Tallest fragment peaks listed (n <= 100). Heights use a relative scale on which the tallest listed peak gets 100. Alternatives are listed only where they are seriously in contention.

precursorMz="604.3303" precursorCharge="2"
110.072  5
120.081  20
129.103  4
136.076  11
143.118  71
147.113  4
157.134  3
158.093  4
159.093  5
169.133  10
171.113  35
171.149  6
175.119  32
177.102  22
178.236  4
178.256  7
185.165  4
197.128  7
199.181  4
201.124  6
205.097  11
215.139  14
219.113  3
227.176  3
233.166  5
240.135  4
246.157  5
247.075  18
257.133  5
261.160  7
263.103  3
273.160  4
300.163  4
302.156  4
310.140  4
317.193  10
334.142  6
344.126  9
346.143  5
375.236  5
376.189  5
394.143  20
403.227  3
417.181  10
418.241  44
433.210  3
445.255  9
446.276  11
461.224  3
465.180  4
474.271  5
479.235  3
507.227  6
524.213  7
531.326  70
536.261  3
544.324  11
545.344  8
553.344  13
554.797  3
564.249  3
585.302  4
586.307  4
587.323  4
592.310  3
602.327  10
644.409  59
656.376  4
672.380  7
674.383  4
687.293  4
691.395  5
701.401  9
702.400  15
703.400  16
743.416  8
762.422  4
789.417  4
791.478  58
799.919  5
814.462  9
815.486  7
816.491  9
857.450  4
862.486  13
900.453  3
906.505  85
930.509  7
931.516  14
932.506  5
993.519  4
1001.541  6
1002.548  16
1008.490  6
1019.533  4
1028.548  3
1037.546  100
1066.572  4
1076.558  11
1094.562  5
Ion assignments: 120.081 [immonium F]; 143.118 [a2+]; 158.093 [y1-NH3+]; 171.113 [b2+]; 175.119 [y1+]; 197.128 [int(IT-H2O)]; 199.181 [int(LI-CO)]; 215.139 [int(IT)]; 227.176 [int(LI)]; 233.166 [int(FL-CO)]; 246.157 [y2+]; 247.075 [int(MD)]; 261.160 [int(FL)]; 263.103 [int(DF)]; 300.163 [y3-NH3+]; 302.156 [b3+]; 317.193 [y3+]; 346.143 [int(VMD)]; 376.189 [int(DFL)]; 394.143 [int(MDF)]; 417.181 [b4+]; 418.241 [y4+]; 507.227 [int(MDFL)]; 531.326 [y5+]; 564.249 [b5+]; 644.409 [y6+]; 791.478 [y7+]; 906.505 [y8+]; 1019.533 [y9-H2O+]; 1037.546 [y9+]
Best match: AVMDFLITAAR
P(correct): 99%
Mods: none | Theoretical neutral mass: 1206.6431 Da | Precursor error: +2.5 ppm | Intensity explained: 61% | Backbone bonds with an ion: 9 of 10 | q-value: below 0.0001 | Measured neutral mass: 1206.646 Da | Order taken from the database: A1-V2
Likely co-fragmented peptide: LGSVSIPMDVAAQVVNGR [z=3] - 445.255 [y4+]; 544.324 [y5+]; 672.380 [y6+]; 743.416 [y7+]; 900.453 [b9+]; 1028.548 [y10+]

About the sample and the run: Organism(s): Moorella thermoacetica ATCC 39073. Recorded for this sample: strain: ATCC 39073. For digestion, trypsin was used. Instrument: Orbitrap Fusion Lumos; fragmentation: HCD.